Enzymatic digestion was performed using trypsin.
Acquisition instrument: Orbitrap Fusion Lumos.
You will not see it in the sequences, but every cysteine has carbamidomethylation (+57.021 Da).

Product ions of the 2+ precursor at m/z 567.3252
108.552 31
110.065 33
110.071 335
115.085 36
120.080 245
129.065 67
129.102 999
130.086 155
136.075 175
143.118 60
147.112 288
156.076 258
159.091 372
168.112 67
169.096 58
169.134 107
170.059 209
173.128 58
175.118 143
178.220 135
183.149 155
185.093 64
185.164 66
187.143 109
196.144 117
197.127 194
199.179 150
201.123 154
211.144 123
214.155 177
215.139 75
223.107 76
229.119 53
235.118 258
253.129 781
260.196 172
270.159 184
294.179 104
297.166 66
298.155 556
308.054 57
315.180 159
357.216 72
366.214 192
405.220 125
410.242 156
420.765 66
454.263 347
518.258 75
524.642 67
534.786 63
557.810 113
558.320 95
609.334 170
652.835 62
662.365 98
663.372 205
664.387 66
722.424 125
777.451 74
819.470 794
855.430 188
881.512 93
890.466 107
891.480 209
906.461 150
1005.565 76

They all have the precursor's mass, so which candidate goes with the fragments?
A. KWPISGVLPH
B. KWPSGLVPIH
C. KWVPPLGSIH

KWPISGVLPH, candidate A.

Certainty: 0.99
Interpreted peaks: imm. H at 110.071, y1+ at 156.076, imm. W at 159.091, y2-H2O+ at 235.118, y2+ at 253.129, b2-H2O+ at 297.166, b2-NH3+ at 298.155, b2+ at 315.180, y3+ at 366.214, y8++ at 410.242, int. PISGV at 454.263, parent-H2O++ at 558.320, y6+ at 609.334, y7+ at 722.424, y8+ at 819.470, b8+ at 881.512, y9+ at 1005.565